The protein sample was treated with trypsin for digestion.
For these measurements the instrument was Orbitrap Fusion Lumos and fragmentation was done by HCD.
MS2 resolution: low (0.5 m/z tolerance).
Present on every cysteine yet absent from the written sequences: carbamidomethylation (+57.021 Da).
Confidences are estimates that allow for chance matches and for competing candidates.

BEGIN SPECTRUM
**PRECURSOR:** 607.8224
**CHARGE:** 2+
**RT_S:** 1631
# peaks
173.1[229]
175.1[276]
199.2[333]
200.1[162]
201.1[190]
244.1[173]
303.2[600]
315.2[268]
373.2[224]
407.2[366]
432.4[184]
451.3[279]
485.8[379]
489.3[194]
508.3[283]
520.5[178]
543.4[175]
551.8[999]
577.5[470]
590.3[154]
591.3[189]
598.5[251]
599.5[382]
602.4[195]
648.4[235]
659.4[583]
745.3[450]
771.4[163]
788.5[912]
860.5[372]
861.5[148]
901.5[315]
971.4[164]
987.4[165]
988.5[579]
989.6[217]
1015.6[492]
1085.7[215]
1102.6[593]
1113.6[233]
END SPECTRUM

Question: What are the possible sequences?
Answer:
- IIQEEIADQR (near certain, 99%)

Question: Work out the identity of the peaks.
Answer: y2 = 303.2 | y8 = 988.5 | y7 = 860.5 | a2 = 199.2 | y1 = 175.1 | y8 M+1 = 989.6 | y5 = 602.4 | y4 = 489.3 | y8-NH3 = 971.4 | y7 M+1 = 861.5

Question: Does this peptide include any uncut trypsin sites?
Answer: None were missed.

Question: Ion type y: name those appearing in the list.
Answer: y1, y2, y4, y5, y7 and y8.

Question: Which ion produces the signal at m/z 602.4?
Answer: The peak at m/z 602.4 comes from y5, that is, the last 5 residues (IADQR), charge 1+.